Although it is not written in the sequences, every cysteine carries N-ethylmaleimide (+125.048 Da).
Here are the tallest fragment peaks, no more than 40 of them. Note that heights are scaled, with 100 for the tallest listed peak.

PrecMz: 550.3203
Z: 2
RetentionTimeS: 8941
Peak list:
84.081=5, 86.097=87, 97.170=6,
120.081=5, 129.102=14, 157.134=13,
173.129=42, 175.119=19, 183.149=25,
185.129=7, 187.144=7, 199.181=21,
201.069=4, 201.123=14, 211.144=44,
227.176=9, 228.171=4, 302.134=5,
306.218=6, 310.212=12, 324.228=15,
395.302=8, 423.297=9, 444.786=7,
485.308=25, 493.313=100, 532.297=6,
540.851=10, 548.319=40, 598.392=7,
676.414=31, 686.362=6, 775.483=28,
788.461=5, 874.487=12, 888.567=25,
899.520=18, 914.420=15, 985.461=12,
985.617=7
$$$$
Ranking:
1. SLSDVIPQLK: good, 90%
PTMs: none
Calculated mass: 1098.6285 Da
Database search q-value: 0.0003
Observed mass: 1098.626 Da
Fragment ions: imm K-NH3 (84.081), imm L/I (86.097), y1-H2O+ (129.102), a2+ (173.129), b2+ (201.123), internal-SDV (302.134), internal-VIP (310.212), y4+ (485.308), y5+ (598.392), y8+ (899.520)

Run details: Sample from Drosophila melanogaster. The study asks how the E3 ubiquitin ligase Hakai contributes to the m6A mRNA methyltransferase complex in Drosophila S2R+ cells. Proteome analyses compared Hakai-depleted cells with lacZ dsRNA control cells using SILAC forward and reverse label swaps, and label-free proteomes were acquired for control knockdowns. Sample conditions: strain: S2R+; material: cells; genotype: control knockdown (lacZ dsRNA). The sample was digested using trypsin. Instrument and fragmentation method: Q Exactive Plus, HCD.